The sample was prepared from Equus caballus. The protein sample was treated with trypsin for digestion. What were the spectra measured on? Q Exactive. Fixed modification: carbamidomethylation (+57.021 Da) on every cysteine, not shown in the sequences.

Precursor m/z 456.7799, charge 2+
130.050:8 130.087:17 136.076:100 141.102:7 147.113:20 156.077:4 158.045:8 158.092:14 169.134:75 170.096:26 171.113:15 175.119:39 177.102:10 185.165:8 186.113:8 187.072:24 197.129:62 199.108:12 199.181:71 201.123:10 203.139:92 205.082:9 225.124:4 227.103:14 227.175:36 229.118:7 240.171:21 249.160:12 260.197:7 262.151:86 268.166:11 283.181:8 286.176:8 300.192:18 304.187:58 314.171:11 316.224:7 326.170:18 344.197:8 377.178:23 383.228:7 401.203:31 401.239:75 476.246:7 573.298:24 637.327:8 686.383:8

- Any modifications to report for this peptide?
  The answer is yes: deamidation on N6.

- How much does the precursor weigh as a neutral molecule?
  M = (m/z − 1.00728) × 2 = 911.545 Da.

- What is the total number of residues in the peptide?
  A total of 8 residues.

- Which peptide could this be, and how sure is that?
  {"IIIPVN[Deamidated]SR": 0.99}

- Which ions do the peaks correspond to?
  m/z 175.119: y1+
m/z 262.151: y2+
m/z 377.178: y3+
m/z 476.246: y4+
m/z 573.298: y5+
m/z 686.383: y6+
m/z 227.175: b2+
m/z 158.092: y1-NH3+
m/z 199.181: a2+

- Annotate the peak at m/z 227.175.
  Ion b2+ is the peak at m/z 227.175: the first 2 residues (II), charge 1+.

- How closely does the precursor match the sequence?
  m/z (calc) = 456.7793; error = +1.3 ppm.

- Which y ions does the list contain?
  y1, y2, y3, y4, y5 and y6.

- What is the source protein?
  Joining chain of multimeric IgA and IgM (A0A9L0RV55), residues 256 to 263; the same sequence is also encoded elsewhere (other genes: 8).